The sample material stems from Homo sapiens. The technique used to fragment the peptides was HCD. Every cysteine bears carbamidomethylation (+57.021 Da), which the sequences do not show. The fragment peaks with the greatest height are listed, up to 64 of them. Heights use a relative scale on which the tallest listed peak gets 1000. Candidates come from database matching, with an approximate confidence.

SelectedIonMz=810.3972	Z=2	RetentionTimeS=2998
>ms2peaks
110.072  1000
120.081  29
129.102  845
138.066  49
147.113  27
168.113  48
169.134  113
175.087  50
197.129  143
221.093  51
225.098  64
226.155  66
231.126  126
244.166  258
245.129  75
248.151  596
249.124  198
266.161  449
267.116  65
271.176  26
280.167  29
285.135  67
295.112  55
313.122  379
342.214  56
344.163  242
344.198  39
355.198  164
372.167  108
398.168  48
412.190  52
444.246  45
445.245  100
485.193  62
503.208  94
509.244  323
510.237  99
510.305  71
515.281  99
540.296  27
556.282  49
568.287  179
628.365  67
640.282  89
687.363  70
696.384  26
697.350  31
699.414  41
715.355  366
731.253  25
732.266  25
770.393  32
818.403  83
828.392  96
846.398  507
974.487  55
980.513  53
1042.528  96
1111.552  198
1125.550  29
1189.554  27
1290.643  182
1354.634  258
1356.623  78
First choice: HKPFVSHFMPVM[+15.9949]F
Estimated probability: 99%
Modified residues: oxidation on M12
Chemical formula: C78H110N18O16S2
Monoisotopic mass: 1618.7789 Da
Precursor mass error: +0.6 ppm
Bond coverage: 6 of 12
Protein's organism: Homo sapiens
Observed mass: 1618.780 Da
Order taken from the database: H1-K2, P3-S6, H7-F8, M12-F13
Fragment ions: 110.07: imm H, 248.15: b2-18, 266.16: b2, 313.12: y2, 715.36: int PFVSHF, 509.24: y4, 1354.63: y11, 344.16: int PVM[+15.9949], 1111.55: b9, 249.12: y2-64, 1290.64: b11-17, 568.29: int PFVSH, 197.13: int PV, 169.13: int PV-28, 372.17: int SHF, 445.25: y4-64, 503.21: int SHFM, 640.28: y5, 245.13: int PF, 285.14: int HF, 226.16: int KP, 225.10: int SH, 295.11: y2-18, 980.51: b8, 412.19: y3, 556.28: b9^2, 344.20: int PFV, 120.08: imm F, 696.38: b6